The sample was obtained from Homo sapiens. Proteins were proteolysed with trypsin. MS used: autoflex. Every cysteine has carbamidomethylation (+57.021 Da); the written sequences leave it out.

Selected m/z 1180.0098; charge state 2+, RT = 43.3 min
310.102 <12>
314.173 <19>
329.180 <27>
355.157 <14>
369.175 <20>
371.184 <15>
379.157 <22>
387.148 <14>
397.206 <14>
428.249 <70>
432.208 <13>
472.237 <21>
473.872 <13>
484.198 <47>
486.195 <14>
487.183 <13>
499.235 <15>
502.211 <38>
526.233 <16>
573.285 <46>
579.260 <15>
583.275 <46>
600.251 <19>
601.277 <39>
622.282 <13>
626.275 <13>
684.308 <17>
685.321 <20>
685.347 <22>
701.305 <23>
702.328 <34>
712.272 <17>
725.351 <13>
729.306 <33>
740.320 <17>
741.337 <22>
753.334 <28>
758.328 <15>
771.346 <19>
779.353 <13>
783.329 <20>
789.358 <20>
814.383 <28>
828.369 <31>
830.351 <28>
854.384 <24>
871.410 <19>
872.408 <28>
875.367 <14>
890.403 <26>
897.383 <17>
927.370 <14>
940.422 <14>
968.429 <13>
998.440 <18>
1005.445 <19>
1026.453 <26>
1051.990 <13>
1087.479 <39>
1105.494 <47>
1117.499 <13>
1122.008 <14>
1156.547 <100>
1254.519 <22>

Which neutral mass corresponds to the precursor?
The neutral mass is 2358.005 Da, from (m/z − 1.00728) × 2.

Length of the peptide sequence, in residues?
Length: 23 residues.

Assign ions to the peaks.
783.329 -> y7; 1254.519 -> y12; 502.211 -> b5; 601.277 -> b6 +V; 702.328 -> b7 +T; 789.358 -> b8 +S; 890.403 -> b9 +T; 1105.494 -> b11 +NT; 329.180 -> y4-H3PO4; 428.249 -> y5-H3PO4; 685.347 -> y7-H3PO4; 814.383 -> y8-H3PO4; 871.410 -> y9-H3PO4; 1156.547 -> y12-H3PO4; 484.198 -> b5-H2O; 583.275 -> b6-H2O; 684.308 -> b7-H2O; 771.346 -> b8-H2O; 1087.479 -> b11-H2O; 573.285 -> a6; 387.148 -> int(EQE)

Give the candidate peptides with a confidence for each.
ETVDGVTSTNTPSTGEQEVS[Phospho]AGL [very strong]

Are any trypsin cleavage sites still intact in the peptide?
No missed cleavages.

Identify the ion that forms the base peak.
The peak at m/z 1156.547 is assigned to y12-H3PO4, which represents the last 12 residues (PSTGEQEVSAGL), charge 1+ after loss of phosphoric acid.

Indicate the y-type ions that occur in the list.
y7 and y12.

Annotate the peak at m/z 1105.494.
Assignment for m/z 1105.494: b11, i.e. the first 11 residues (ETVDGVTSTNT), charge 1+.